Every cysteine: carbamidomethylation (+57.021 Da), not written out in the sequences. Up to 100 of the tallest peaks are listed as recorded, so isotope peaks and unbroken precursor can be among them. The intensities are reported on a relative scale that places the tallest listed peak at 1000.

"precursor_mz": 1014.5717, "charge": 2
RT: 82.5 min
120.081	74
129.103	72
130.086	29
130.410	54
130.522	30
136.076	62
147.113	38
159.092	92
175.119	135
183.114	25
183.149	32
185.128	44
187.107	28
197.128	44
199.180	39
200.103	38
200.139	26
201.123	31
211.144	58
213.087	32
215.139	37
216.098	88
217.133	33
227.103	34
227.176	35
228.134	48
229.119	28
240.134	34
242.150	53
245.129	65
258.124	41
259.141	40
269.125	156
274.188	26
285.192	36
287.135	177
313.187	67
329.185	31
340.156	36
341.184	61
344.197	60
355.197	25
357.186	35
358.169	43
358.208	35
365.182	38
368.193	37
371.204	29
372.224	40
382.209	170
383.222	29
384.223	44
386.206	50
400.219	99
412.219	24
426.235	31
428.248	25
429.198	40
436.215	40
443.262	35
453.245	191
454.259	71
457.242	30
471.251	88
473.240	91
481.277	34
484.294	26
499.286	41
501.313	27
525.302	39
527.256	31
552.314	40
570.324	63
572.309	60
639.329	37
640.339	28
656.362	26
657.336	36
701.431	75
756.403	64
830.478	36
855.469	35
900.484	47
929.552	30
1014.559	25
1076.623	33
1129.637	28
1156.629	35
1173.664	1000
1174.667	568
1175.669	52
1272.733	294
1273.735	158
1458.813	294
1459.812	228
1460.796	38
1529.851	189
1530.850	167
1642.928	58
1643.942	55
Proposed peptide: VSAGALAWVPFVEVTNLVR, very high, 99%
Mods: none; Elemental formula: C95H150N24O25; Calculated mass: 2027.1204 Da; Matched intensity: 69%; Cleavages seen: 13 of 18; Taxon: Treponema denticola; Precursor neutral mass: 2027.129 Da
Interpreted peaks:
175.119	y(1)
274.188	y(2)
501.313	y(4)
701.431	y(6)
830.478	y(7)
929.552	y(8)
1076.623	y(9)
1173.664	y(10)
1272.733	y(11)
1458.813	y(12)
1529.851	y(13)
1642.928	y(14)
187.107	b(2)
386.206	b(5)
499.286	b(6)
570.324	b(7)
756.403	b(8)
855.469	b(9)
484.294	y(4)-NH3
1156.629	y(10)-NH3
240.134	b(3)-H2O
368.193	b(5)-H2O
481.277	b(6)-H2O
552.314	b(7)-H2O
358.208	a(5)
183.114	internal-VT-H2O
185.128	internal-AL
197.128	internal-VP
200.103	internal-AGA
200.139	internal-NL-CO
201.123	internal-VT
216.098	internal-TN
217.133	internal-PF-CO
228.134	internal-NL
229.119	internal-VE
242.150	internal-GAL
245.129	internal-PF
258.124	internal-AW
287.135	internal-SAGA
313.187	internal-AGAL
329.185	internal-TNL
344.197	internal-VPF
428.248	internal-VTNL
473.240	internal-PFVE
572.309	internal-PFVEV
120.081	Imm-F
159.092	Imm-W
1174.667	y(10) 13C
1175.669	y(10) 13C2
1273.735	y(11) 13C
1459.812	y(12) 13C
1530.850	y(13) 13C
1643.942	y(14) 13C

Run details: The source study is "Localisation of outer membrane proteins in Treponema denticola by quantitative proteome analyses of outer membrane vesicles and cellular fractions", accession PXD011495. The biological material was derived from Treponema denticola ATCC 35405. SDS-PAGE for 6 min, in-gel trypsin digestion, Orbitrap (Q Exactive) LC-MS/MS, label-free quantification with MaxQuant. Experimental condition: strain: ATCC 35405. Proteins were subjected to digestion with trypsin. Instrument: Q Exactive, HCD.